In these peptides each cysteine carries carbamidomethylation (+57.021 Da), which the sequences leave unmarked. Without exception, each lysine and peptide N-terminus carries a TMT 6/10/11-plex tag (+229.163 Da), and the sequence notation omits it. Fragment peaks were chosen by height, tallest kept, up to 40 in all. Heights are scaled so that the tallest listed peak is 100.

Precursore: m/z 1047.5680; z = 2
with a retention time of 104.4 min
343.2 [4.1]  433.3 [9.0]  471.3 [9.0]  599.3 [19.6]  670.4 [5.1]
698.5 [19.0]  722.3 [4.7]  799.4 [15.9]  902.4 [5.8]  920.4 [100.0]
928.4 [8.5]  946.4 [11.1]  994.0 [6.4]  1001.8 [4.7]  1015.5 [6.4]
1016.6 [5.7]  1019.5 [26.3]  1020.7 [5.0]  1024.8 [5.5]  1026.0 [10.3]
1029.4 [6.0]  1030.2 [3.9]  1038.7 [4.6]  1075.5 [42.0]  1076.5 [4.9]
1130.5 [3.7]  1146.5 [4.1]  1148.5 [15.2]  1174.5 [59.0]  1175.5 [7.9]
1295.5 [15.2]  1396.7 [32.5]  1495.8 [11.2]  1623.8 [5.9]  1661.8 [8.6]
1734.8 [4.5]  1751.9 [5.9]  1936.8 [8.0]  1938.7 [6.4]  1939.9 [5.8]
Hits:
* LQQVTFEVPTCEGK | confident
Precursor mass error: -0.9 ppm
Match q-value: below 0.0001
Protein: Synaptoporin (Synpr, Q8BGN8)
Measured neutral mass: 2093.121 Da
Stretches of unproven order: P9-T10, C11-E12, G13-K14
Peak assignments:
| m/z | ion |
|---|---|
| 343.2 | b1 |
| 433.3 | y2 |
| 471.3 | b2 |
| 599.3 | b3 |
| 670.4 | a4 |
| 698.5 | b4 |
| 722.3 | y4 |
| 799.4 | b5 |
| 902.4 | y6-H2O |
| 920.4 | y6 |
| 928.4 | b6-H2O |
| 946.4 | b6 |
| 1019.5 | y7 |
| 1038.7 | precursor-H2O^2 |
| 1075.5 | b7 |
| 1076.5 | b7 isotope |
| 1130.5 | y8-H2O |
| 1148.5 | y8 |
| 1174.5 | b8 |
| 1175.5 | b8 isotope |
| 1295.5 | y9 |
| 1396.7 | y10 |
| 1495.8 | y11 |
| 1623.8 | y12 |
| 1661.8 | b12 |
| 1734.8 | y13-NH3 |
| 1751.9 | y13 |

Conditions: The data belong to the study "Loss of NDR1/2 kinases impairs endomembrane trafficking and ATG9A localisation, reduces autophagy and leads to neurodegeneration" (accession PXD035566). Species of origin: Mus musculus. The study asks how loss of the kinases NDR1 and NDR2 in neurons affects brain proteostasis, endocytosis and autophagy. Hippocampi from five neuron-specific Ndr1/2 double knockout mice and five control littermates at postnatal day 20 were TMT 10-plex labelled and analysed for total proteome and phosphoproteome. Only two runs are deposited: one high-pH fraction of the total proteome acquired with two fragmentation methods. Recorded for this sample: strain: C57BL/6J background; material: hippocampus; time: postnatal day 20; extract: total proteome (phospho-enrichment flow-through), high-pH reversed-phase fraction; tmt mix: 5 control and 5 Ndr1/2 double knockout hippocampi; fraction: high-pH fraction 4. The protease here was trypsin. The instrument in this experiment was Orbitrap Eclipse; ions were fragmented by CID. Fragment tolerance: 0.5 m/z.